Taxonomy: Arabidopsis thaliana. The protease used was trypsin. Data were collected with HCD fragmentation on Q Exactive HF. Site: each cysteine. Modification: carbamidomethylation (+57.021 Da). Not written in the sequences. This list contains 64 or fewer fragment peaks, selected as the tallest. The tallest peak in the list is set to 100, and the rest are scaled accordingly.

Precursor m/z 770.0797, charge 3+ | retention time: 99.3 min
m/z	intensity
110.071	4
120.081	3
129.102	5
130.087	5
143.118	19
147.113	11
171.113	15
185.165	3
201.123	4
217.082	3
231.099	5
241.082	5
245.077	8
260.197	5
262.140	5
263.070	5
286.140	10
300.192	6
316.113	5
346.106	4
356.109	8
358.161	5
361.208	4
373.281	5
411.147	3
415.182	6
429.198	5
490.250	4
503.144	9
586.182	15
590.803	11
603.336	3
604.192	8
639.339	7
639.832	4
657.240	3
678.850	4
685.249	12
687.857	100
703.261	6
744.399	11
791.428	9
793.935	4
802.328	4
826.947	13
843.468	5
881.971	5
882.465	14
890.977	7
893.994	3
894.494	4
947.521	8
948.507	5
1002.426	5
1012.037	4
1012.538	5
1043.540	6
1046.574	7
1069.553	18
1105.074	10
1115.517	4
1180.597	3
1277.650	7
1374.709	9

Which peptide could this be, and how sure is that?
VADELQAGLDHITTLQLEVDK
Estimated confidence: highly likely, 90%

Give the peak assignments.
147.11: y1
262.14: y2
361.21: y3
490.25: y4
603.34: y5
1046.57: y9
791.43: y14 2+
826.95: y15 2+
890.98: y16 2+
947.52: y17 2+
1012.04: y18 2+
1069.55: y19 2+
1105.07: y20 2+
171.11: b2
286.14: b3
415.18: b4
129.10: y1-H2O
130.09: y1-NH3
881.97: y16-H2O 2+
882.47: y16-NH3 2+
143.12: a2
316.11: internal-ADE
358.16: internal-DEL
429.20: internal-ADEL
110.07: immonium H
1012.54: y18 2+ M+1

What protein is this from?
Protein NETWORKED 2D (NET2D, F4IJK1), residues 862 to 882; the same sequence is also encoded elsewhere (other genes: 3).

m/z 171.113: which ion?
What appears at m/z 171.113 is b2, namely the first 2 residues (VA), charge 1+.

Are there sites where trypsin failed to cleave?
No.